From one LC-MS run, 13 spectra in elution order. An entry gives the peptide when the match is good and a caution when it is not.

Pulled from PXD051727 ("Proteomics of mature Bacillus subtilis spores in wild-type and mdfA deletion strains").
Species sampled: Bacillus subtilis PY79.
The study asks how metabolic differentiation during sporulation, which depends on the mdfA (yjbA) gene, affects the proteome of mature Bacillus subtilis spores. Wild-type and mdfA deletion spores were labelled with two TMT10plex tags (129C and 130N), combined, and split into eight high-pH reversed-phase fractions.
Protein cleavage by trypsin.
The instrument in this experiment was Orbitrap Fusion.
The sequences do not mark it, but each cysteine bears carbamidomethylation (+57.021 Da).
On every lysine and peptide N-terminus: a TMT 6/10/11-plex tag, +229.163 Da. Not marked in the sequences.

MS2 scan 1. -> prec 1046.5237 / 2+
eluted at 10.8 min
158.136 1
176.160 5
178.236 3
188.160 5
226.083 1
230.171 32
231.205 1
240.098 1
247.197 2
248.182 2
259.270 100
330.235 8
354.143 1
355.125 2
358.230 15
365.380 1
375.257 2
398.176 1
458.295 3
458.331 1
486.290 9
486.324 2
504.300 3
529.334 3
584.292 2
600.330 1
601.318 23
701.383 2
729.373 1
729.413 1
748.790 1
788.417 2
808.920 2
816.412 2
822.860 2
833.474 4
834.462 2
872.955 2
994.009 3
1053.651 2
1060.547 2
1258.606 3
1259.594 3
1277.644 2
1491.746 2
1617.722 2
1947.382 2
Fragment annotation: y5 = 833.474; y11 = 1491.746; b1 +Q = 358.230; b2 +Q = 486.290; b3 +N(+0.98) = 601.318; b4 +Q = 729.373; b5 +S = 816.412; b9 = 1259.594; b10++ +K = 808.920; b11++ +Q = 872.955; b13++ +QN = 994.009; y9-H2O = 1258.606; b3-NH3 = 584.292; a1 = 330.235; a2 = 458.295; a4 = 701.383; a5 = 788.417; internal QN(+0.98)KQ = 729.413; cleaved tag = 230.171
Candidates, best first:
1. QQN(+0.98)QSAEQN(+0.98)KQQNS	90%
2. QQN(+0.98)QSAEQ(+0.98)NKQQNS	10%
The site of the modification is ambiguous.
Modified residues: deamidation on N3 and deamidation on N9
Monoisotopic mass: 2091.0234 Da
Residues the ladder does not order: A6-N9, Q12-N13

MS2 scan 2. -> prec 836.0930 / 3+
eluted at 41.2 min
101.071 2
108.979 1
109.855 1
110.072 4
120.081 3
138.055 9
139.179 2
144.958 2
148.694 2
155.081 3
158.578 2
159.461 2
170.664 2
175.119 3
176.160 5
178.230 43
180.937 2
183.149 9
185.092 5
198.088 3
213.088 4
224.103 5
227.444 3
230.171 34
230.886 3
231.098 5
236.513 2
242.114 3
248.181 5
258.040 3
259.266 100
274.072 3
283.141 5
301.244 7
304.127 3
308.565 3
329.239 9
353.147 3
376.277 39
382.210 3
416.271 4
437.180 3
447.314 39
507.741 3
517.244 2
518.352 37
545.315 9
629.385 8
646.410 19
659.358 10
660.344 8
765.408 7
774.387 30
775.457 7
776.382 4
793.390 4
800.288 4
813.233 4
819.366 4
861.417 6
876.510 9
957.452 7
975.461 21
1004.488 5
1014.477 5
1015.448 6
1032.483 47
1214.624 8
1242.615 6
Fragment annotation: y1 +K = 376.277; y2 +A = 447.314; y3 +A = 518.352; y4 +Q = 646.410; y5 +E = 775.457; b1 +V = 329.239; b2 +S = 416.271; b3 +E = 545.315; b4 +N = 659.358; b5 +N(+0.98) = 774.387; b6 +S = 861.417; b7 +N = 975.461; b8 +G = 1032.483; b10 +PI = 1242.615; y4-NH3 = 629.385; b7-H2O = 957.452; b8-H2O = 1014.477; b8-NH3 = 1015.448; a1 = 301.244; a8 = 1004.488; a10 = 1214.624; internal GP = 155.081; internal TE-H2O = 213.088; internal TE = 231.098; internal NGPI = 382.210; immonium Q = 101.071; cleaved tag = 230.171
Candidates, best first:
1. VSENN(+0.98)SNGPIGTTETEQAAK	60%
2. VSEN(+0.98)NSNGPIGTTETEQAAK	40%
The site of the modification is ambiguous.

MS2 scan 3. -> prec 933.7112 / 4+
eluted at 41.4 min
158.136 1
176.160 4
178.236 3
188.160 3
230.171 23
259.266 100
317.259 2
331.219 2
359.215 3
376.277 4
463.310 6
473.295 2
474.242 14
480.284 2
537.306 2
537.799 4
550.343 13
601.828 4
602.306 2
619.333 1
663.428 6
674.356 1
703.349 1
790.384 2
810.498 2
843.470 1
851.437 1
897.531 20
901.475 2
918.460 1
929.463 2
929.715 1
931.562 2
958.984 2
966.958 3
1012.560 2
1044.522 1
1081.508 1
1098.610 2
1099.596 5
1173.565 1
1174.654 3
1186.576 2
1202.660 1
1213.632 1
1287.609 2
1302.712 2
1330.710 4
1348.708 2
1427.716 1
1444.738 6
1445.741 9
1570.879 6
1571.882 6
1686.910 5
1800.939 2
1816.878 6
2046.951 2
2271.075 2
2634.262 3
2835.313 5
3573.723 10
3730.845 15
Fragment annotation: y1 +K = 376.277; y2 +S = 463.310; y3 +S = 550.343; y4 +I = 663.428; y5 +F = 810.498; y6 +S = 897.531; y7 +N(+0.98) = 1012.560; y8 +S = 1099.596; y10 +KD = 1571.882; y11 +D = 1686.910; y12++ +N(+0.98) = 901.475; b1 +E = 359.215; b2 +D = 474.242; b3 +Q = 602.306; b4++ +K = 480.284; b5++ +N = 537.306; b6 +E = 1202.660; b6++ = 601.828; b7 +Q = 1330.710; b8 +N = 1444.738; b10++ +QE = 851.437; b11 +D = 1816.878; b18 = 2835.313; y16-NH3 = 2271.075; b8-NH3 = 1427.716; a1 = 331.219; a6 = 1174.654; a7 = 1302.712; prec-NH3++++ = 929.463; internal N(+0.98)DKD = 703.349; cleaved tag = 230.171; prec-NH3++++ isotope = 929.715; b8 isotope = 1445.741
Candidates, best first:
1. EDQKNEQNQEDNN(+0.98)DKDSN(+0.98)SFISSK	40%
2. EDQKNEQNQEDN(+0.98)N(+0.98)DKDSNSFISSK	35%
3. EDQKNEQNQEDN(+0.98)NDKDSN(+0.98)SFISSK	10%
The site of the modification is ambiguous.

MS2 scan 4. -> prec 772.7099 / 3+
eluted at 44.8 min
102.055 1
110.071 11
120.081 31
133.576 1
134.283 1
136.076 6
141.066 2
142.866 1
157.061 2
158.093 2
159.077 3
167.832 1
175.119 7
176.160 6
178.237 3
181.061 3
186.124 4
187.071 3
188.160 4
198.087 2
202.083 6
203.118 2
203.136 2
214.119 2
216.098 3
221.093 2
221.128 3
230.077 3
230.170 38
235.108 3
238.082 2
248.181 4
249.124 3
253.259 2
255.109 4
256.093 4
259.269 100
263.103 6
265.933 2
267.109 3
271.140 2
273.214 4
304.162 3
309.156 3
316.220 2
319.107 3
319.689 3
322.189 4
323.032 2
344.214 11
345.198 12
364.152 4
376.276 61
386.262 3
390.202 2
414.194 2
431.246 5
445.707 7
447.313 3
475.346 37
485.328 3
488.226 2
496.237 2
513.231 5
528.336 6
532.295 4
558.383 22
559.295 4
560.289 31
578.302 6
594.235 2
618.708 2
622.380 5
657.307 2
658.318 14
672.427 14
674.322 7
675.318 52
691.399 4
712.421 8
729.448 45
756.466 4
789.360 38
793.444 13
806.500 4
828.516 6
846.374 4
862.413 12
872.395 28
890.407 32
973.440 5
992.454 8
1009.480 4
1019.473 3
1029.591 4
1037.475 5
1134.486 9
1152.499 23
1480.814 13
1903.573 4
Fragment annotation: y1 +K = 376.276; y2 +V = 475.346; y3 +M(+15.99) = 622.380; y5 +GN = 793.444; b1 +N = 344.214; b2 +S = 431.246; b3 +E = 560.289; b4 +N(+0.98) = 675.318; b5 +N = 789.360; b6 +T = 890.407; b7 +F = 1037.475; b8 +D = 1152.499; y3-CH4SO = 558.383; y4-CH4SO = 672.427; y5-CH4SO = 729.448; y6-CH4SO = 828.516; y8-CH4SO = 1029.591; b4-H2O = 657.307; b6-H2O = 872.395; b7-H2O = 1019.473; b8-H2O = 1134.486; a1 = 316.220; a3 = 532.295; a6 = 862.413; a7 = 1009.480; internal AS-H2O = 141.066; internal AS = 159.077; internal NV-CO = 186.124; internal DA = 187.071; internal NT-H2O = 198.087; internal SN = 202.083; internal NV = 214.119; internal NT = 216.098; internal TF-CO = 221.128; internal N(+0.98)N = 230.077; internal FD-CO = 235.108; internal TF = 249.124; internal FD = 263.103; internal NVG = 271.140; internal GNM(+15.99) = 319.107; internal TFD = 364.152; immonium E = 102.055; immonium F = 120.081; cleaved tag = 230.170
Candidates, best first:
1. NSEN(+0.98)NTFDASNVGNM(+15.99)VK	90%
2. NSENN(+0.98)TFDASNVGNM(+15.99)VK	10%
The site of the modification is ambiguous.
Modified residues: deamidation on N4 and oxidation on M15
Monoisotopic mass: 2315.1105 Da
Residues the ladder does not order: A9-V12, G13-N14

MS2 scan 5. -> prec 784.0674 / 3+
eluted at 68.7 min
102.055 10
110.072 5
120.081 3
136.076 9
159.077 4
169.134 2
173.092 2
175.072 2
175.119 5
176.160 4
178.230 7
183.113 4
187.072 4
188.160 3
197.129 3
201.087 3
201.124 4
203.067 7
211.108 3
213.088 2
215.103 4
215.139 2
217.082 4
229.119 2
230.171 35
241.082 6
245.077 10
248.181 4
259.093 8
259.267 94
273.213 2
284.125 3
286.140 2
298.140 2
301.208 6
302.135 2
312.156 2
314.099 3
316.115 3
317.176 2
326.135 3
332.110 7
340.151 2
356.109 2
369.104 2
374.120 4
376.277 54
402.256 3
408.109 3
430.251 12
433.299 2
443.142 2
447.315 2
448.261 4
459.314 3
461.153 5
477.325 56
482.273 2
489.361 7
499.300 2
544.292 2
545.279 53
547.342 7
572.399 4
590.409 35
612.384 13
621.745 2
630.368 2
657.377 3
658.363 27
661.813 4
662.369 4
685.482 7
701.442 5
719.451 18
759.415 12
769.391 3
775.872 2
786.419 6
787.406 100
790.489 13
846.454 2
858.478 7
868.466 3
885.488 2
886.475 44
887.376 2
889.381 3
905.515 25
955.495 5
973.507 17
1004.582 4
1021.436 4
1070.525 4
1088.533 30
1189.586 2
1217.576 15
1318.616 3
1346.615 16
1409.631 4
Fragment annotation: y1 +K = 376.277; y2 +T = 477.325; y3 +L = 590.409; y4 +E = 719.451; y5 +A = 790.489; y6 +D = 905.515; y7 +V = 1004.582; b1 +A = 301.208; b2 +E = 430.251; b3 +N(+0.98) = 545.279; b4 +L = 658.363; b5 +E = 787.406; b6 +V = 886.475; b7 +S = 973.507; b8 +D = 1088.533; b9 +E = 1217.576; b10 +E = 1346.615; y2-H2O = 459.314; y3-H2O = 572.399; y4-H2O = 701.442; b5-H2O = 769.391; b6-H2O = 868.466; b7-H2O = 955.495; b8-H2O = 1070.525; a1 = 273.213; a2 = 402.256; a4 = 630.368; a5 = 759.415; a6 = 858.478; a9 = 1189.586; a10 = 1318.616; internal DA-CO = 159.077; internal AE-CO = 173.092; internal SD-CO = 175.072; internal DA = 187.072; internal LT-H2O = 197.129; internal AE = 201.087; internal N(+0.98)L-CO = 201.124; internal SD = 203.067; internal VD = 215.103; internal LT = 215.139; internal EN(+0.98)-CO = 217.082; internal N(+0.98)L = 229.119; internal EE-H2O = 241.082; internal EN(+0.98) = 245.077; internal EE = 259.093; internal VSD-H2O = 284.125; internal VDA = 286.140; internal VSD = 302.135; internal SDE-H2O = 314.099; internal DAE = 316.115; internal SDE = 332.110; internal DEE-H2O = 356.109; internal DEE = 374.120; internal SDEE = 461.153; immonium E = 102.055; cleaved tag = 230.171
Candidates, best first:
1. AEN(+0.98)LEVSDEEVDAELTK	99%
Modified residues: deamidation on N3
Monoisotopic mass: 2349.1841 Da
Residues the ladder does not order: none

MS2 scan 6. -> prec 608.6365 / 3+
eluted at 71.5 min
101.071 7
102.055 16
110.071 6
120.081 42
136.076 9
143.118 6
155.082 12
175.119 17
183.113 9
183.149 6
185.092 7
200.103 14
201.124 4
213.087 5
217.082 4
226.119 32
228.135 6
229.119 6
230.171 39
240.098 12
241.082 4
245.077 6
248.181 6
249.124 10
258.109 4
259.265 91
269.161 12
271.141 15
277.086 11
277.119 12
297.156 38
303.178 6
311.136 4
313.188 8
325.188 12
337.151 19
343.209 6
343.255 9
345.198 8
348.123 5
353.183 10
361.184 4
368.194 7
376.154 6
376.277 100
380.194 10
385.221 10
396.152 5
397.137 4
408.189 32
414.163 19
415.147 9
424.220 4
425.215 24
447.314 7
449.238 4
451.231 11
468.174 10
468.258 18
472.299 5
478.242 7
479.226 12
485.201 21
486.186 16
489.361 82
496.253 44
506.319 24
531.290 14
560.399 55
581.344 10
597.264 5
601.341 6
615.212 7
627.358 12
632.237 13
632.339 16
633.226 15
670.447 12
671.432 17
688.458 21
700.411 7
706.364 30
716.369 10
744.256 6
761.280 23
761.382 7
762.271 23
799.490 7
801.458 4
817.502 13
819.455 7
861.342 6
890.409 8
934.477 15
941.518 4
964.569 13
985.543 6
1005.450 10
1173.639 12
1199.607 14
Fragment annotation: y1 +R = 175.119; y3 +AD = 361.184; y5 +GL = 531.290; y6 +T = 632.339; y7 +E = 761.382; y9 +DE = 1005.450; b1 +N(+0.98) = 345.198; b4 +FDV = 706.364; b5 +L = 819.455; b6 +D = 934.477; immonium E = 102.055; immonium F = 120.081; cleaved tag = 230.171
Candidates, best first:
1. N(+0.98)FDVLDEETGLADR	85%
Modified residues: deamidation on N1
Monoisotopic mass: 1822.8788 Da
Residues the ladder does not order: F2-V4, G10-L11, A12-D13

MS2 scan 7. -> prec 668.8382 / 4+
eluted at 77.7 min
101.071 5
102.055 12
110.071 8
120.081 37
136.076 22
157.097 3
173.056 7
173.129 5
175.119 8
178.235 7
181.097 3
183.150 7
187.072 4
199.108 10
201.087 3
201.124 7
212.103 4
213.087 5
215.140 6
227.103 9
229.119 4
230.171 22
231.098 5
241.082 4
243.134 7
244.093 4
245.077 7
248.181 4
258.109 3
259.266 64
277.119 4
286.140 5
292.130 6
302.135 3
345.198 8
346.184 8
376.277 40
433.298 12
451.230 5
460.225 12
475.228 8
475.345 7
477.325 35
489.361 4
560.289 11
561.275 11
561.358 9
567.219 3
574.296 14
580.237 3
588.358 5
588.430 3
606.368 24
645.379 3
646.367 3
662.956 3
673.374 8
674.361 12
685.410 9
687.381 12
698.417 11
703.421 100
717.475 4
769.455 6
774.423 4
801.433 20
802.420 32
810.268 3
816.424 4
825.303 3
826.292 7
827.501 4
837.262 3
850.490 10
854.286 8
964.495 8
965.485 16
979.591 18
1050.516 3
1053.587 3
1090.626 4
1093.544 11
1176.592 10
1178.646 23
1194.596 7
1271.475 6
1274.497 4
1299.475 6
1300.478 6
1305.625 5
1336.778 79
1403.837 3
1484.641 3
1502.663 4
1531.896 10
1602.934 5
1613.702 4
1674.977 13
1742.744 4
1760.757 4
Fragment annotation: y1 +K = 376.277; y2 +T = 477.325; y3 +E = 606.368; y4 +P = 703.421; y5 +F = 850.490; b1 +D = 345.198; b2 +N(+0.98) = 460.225; b3 +T = 561.275; b4 +L = 674.361; b5 +Q = 802.420; b6 +Y = 965.485; b7 +Q = 1093.544; b8 +T = 1194.596; y3-H2O = 588.358; y4-H2O = 685.410; b9-H2O = 1305.625; a4 = 646.367; a5 = 774.423; internal AAD = 258.109; internal TEA = 302.135; immonium Q = 101.071; immonium E = 102.055; immonium F = 120.081; immonium Y = 136.076; cleaved tag = 230.171
Candidates, best first:
1. DN(+0.98)TLQYQTEAADELFPETK	98%
Modified residues: deamidation on N2
Monoisotopic mass: 2671.3271 Da
Residues the ladder does not order: E9-L14

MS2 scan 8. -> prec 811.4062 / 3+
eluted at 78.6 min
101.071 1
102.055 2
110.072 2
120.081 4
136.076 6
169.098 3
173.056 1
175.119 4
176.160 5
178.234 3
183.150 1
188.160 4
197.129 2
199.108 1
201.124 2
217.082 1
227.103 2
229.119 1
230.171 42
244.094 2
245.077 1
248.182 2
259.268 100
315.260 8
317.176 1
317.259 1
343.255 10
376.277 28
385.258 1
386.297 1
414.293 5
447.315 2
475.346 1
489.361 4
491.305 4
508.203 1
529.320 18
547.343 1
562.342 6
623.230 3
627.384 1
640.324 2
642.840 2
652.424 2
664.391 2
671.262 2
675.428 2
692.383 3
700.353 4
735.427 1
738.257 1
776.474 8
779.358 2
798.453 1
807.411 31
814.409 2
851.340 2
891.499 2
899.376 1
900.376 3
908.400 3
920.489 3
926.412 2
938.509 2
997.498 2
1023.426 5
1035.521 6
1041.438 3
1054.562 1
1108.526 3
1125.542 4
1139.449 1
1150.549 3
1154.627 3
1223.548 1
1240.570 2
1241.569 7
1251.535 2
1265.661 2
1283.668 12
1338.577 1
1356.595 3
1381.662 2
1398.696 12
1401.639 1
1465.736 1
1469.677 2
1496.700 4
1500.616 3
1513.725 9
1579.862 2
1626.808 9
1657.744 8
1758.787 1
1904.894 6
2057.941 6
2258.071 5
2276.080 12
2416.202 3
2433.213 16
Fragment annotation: y1 +K = 376.277; y2 +D = 491.305; y3 +A = 562.342; y4 +I = 675.428; y5 +T = 776.474; y8 +QLD(+21.98) = 1154.627; y9 +E = 1283.668; y10 +D = 1398.696; b1 +L = 343.255; b2 +A = 414.293; b3 +D = 529.320; b4 +Y = 692.383; b5 +D = 807.411; b6 +I = 920.489; y9-H2O = 1265.661; y10-NH3 = 1381.662; a1 = 315.260; a2 = 386.297; a4 = 664.391; internal EQLD(+21.98) = 508.203; immonium Q = 101.071; immonium E = 102.055; immonium Y = 136.076; cleaved tag = 230.171
Candidates, best first:
1. LADYDINDEQLDTIADK, carrying a sodium ion in place of a proton (+21.982 Da) at an undetermined site	90%

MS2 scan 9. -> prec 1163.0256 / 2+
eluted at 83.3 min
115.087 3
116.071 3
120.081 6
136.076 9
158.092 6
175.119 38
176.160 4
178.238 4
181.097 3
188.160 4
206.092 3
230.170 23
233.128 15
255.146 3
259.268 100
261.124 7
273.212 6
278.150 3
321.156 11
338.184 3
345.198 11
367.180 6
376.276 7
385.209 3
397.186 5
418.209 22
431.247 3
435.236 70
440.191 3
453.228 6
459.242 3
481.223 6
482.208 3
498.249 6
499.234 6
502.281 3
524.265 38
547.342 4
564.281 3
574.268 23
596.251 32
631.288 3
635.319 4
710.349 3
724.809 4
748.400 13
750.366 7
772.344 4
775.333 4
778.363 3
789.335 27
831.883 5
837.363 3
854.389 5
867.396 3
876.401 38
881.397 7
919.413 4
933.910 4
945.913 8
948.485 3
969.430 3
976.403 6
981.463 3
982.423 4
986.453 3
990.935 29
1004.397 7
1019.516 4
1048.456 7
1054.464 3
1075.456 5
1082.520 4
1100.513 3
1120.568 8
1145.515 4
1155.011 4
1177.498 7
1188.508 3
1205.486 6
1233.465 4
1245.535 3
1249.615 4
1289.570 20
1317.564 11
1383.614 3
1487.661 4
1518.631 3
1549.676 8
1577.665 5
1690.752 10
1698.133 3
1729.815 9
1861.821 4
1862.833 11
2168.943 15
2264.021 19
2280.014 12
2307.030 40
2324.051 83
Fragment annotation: y1 +R = 175.119; y2 +Y = 338.184; y3 +P = 435.236; y4 +E = 564.281; y5 +A = 635.319; y6 +I = 748.400; y8 +AE = 948.485; y9 +A = 1019.516; y10 +T = 1120.568; y11 +E = 1249.615; y15++ = 876.401; y16++ +D = 933.910; y17++ +N = 990.935; b1 +D = 345.198; b2 +N = 459.242; b3 +D = 574.268; b4 +G = 631.288; b5 +F = 778.363; b8 +FE(+21.98)E = 1205.486; b12 = 1577.665; b13 +I = 1690.752; y1-NH3 = 158.092; y2-NH3 = 321.156; y3-NH3 = 418.209; y12-NH3 = 1383.614; y15-H2O++ = 867.396; y17-NH3++ = 982.423; a2 = 431.247; a5 = 750.366; a8 = 1177.498; a12 = 1549.676; internal AAEI = 385.209; immonium F = 120.081; immonium Y = 136.076; cleaved tag = 230.170
Candidates, best first:
1. DNDGFFEETAAEIAEPYR and a sodium ion in place of a proton (+21.982 Da), position not fixed by the fragments	90%

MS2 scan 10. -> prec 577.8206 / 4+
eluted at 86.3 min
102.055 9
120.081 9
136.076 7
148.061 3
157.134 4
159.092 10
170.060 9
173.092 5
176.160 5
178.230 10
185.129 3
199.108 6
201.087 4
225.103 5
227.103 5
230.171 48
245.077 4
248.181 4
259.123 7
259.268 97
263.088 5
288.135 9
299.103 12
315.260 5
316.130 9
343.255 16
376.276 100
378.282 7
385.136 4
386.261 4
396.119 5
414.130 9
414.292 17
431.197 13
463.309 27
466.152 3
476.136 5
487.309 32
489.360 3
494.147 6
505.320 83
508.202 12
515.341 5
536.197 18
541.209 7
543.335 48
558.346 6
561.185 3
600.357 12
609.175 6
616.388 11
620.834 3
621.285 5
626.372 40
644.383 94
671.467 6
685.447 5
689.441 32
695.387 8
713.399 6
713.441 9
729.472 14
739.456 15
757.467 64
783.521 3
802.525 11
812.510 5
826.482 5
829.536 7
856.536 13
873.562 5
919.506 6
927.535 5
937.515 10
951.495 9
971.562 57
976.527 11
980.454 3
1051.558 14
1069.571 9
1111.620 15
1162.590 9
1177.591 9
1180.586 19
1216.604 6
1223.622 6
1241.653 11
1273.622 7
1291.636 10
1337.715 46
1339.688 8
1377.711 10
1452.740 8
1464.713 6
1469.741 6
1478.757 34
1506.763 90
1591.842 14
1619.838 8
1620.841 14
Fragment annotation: y1 +K = 376.276; y2 +E = 505.320; y4 +LA = 689.441; y5 +I = 802.525; y8 +TGE(+21.98) = 1111.620; y9++ +E = 620.834; y10 +P = 1337.715; y11 +D = 1452.740; b1 +L = 343.255; b2 +A = 414.292; b3 +E = 543.335; b4 +T = 644.383; b5 +L = 757.467; b6 +V = 856.536; b7 +D = 971.562; b12 = 1506.763; b13 +I = 1619.838; y2-H2O = 487.309; y3-H2O = 558.346; b4-H2O = 626.372; b5-H2O = 739.456; a1 = 315.260; a3 = 515.341; a4 = 616.388; a5 = 729.472; a12 = 1478.757; a13 = 1591.842; internal LA-CO = 157.134; internal AE-CO = 173.092; internal LA = 185.129; internal PE-CO = 199.108; internal AE = 201.087; internal PE = 227.103; internal PETGE(+21.98) = 536.197; immonium E = 102.055; cleaved tag = 230.171; b13 isotope = 1620.841
Candidates, best first:
1. LAETLVDPETGEILAEK plus a sodium ion in place of a proton (+21.982 Da), site not determined	90%

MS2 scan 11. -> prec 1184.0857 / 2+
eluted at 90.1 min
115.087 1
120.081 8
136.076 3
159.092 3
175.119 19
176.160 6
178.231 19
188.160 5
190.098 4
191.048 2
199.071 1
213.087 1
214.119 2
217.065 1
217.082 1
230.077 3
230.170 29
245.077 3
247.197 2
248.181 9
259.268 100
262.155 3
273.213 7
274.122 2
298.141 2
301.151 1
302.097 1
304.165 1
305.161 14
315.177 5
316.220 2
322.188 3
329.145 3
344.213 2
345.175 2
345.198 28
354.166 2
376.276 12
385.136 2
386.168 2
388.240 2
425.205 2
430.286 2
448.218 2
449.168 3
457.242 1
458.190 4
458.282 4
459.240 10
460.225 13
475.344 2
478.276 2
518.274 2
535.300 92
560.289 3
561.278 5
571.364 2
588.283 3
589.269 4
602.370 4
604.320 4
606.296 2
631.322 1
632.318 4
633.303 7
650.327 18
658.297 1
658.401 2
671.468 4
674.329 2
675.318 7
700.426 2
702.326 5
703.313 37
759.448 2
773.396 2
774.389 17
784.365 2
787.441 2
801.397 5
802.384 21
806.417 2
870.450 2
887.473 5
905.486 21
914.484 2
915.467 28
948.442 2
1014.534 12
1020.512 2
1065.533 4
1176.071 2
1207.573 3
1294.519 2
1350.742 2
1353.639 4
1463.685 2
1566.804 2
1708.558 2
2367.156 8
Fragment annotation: y1 +R = 175.119; y2 +F = 322.188; y4 +GV = 478.276; y5 +G = 535.300; y6 +N(+0.98) = 650.327; y8 +GV = 806.417; y9 +V = 905.486; y10 +D = 1020.512; y13 +FGE = 1353.639; b1 +N(+0.98) = 345.198; b2 +D = 460.225; b3 +E = 589.269; b4 +N = 703.313; b5 +V = 802.384; b6 +L = 915.467; b7 +V = 1014.534; y2-NH3 = 305.161; y5-NH3 = 518.274; y6-NH3 = 633.303; b5-H2O = 784.365; a3 = 561.278; a4 = 675.318; a5 = 774.389; a6 = 887.473; internal NV = 214.119; internal DE-CO = 217.082; internal N(+0.98)GG = 230.077; internal DE = 245.077; internal GED = 302.097; internal VFG = 304.165; internal GVN(+0.98)G = 329.145; internal FGED = 449.168; internal DENV = 458.190; immonium F = 120.081; cleaved tag = 230.170
Candidates, best first:
1. N(+0.98)DENVLVFGEDVGVN(+0.98)GGVFR	90%
2. NDEN(+0.98)VLVFGEDVGVN(+0.98)GGVFR	10%
The site of the modification is ambiguous.
Modified residues: deamidation on N1 and deamidation on N15
Monoisotopic mass: 2366.1593 Da
Residues the ladder does not order: F8-E10, G13-V14, G17-V18

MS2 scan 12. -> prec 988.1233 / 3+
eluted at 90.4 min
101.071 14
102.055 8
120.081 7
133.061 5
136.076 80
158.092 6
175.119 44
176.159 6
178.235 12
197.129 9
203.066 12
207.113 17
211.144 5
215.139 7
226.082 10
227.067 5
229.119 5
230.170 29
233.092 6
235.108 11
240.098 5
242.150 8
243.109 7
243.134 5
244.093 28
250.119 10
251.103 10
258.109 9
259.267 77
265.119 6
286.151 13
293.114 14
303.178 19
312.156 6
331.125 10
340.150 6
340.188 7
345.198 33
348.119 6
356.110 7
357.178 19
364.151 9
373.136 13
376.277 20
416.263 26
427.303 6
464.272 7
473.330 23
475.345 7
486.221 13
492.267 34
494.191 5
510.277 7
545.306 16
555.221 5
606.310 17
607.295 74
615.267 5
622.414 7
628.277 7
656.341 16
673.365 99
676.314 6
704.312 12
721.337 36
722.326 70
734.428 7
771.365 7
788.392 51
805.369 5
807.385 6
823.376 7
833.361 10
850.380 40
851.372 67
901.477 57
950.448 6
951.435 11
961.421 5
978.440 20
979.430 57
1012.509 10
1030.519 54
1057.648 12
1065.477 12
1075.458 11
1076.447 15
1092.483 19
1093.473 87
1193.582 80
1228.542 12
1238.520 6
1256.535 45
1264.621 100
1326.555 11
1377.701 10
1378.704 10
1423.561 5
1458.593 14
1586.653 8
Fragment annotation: y1 +R = 175.119; y2 +Q = 303.178; y3 +I = 416.263; y4 +E = 545.306; y5 +Q = 673.365; y6 +D = 788.392; y7 +I = 901.477; y8 +E = 1030.519; y9 +Y = 1193.582; y10 +A = 1264.621; y11 +I = 1377.701; b1 +D = 345.198; b2 +F = 492.267; b3 +N(+0.98) = 607.295; b4 +N = 721.337; b5 +E = 850.380; b6 +Q = 978.440; b7 +N = 1092.483; y1-NH3 = 158.092; y2-NH3 = 286.151; y5-NH3 = 656.341; y6-NH3 = 771.365; y8-H2O = 1012.509; b4-NH3 = 704.312; b5-NH3 = 833.361; b6-NH3 = 961.421; b7-NH3 = 1075.458; b8-NH3 = 1238.520; a2 = 464.272; a6 = 950.448; internal SD = 203.066; internal AY-CO = 207.113; internal EI-CO = 215.139; internal NE-H2O = 226.082; internal ID = 229.119; internal YS-H2O = 233.092; internal AY = 235.108; internal EQ-H2O = 240.098; internal QI = 242.150; internal QN = 243.109; internal EI = 243.134; internal NE = 244.093; internal YS = 251.103; internal EQ = 258.109; internal YE-CO = 265.119; internal YE = 293.114; internal SDQ = 331.125; internal DQI = 357.178; internal AYE = 364.151; internal DQE = 373.136; internal EIDQ = 486.221; internal YSDQ = 494.191; immonium Q = 101.071; immonium E = 102.055; immonium F = 120.081; immonium Y = 136.076; cleaved tag = 230.170; y11 isotope = 1378.704
Candidates, best first:
1. DFN(+0.98)NEQNYSDQIAYEIDQEIQR	60%
2. DFNN(+0.98)EQNYSDQIAYEIDQEIQR	40%
The site of the modification is ambiguous.

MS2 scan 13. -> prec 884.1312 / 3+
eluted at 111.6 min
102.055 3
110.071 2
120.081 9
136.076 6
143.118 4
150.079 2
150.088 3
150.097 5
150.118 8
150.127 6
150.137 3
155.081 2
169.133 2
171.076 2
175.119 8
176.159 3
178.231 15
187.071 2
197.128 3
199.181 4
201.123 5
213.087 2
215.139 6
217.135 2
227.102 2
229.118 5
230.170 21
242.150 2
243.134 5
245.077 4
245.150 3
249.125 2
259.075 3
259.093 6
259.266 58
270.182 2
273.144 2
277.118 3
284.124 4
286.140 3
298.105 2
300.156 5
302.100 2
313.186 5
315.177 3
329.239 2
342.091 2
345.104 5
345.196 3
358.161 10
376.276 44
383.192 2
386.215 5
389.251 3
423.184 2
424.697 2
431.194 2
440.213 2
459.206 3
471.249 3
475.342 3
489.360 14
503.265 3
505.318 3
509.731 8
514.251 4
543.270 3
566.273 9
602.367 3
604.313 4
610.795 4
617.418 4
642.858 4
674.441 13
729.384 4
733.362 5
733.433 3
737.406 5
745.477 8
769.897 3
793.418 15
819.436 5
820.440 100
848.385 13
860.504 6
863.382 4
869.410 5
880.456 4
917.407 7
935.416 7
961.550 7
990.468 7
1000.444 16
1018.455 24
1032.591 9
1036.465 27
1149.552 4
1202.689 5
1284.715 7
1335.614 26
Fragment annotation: y1 +K = 376.276; y2 +I = 489.360; y3 +Q = 617.418; y4 +G = 674.441; y5 +A = 745.477; y6 +N(+0.98) = 860.504; y7 +T = 961.550; y8 +A = 1032.591; y10 +AV = 1202.689; b3 +SGE = 503.265; b4 +T = 604.313; b5 +E = 733.362; b6 +D = 848.385; b7 +S = 935.416; b8 +T = 1036.465; b9 +I = 1149.552; b11 +AD = 1335.614; b7-H2O = 917.407; b8-H2O = 1018.455; internal AVA = 242.150; internal IAD = 300.156; immonium E = 102.055; cleaved tag = 230.170
Candidates, best first:
1. SGETEDSTIADIAVATN(+0.98)AGQIK	99%
Modified residues: deamidation on N17
Monoisotopic mass: 2649.3751 Da
Residues the ladder does not order: S1-E3, A10-D11, A13-V14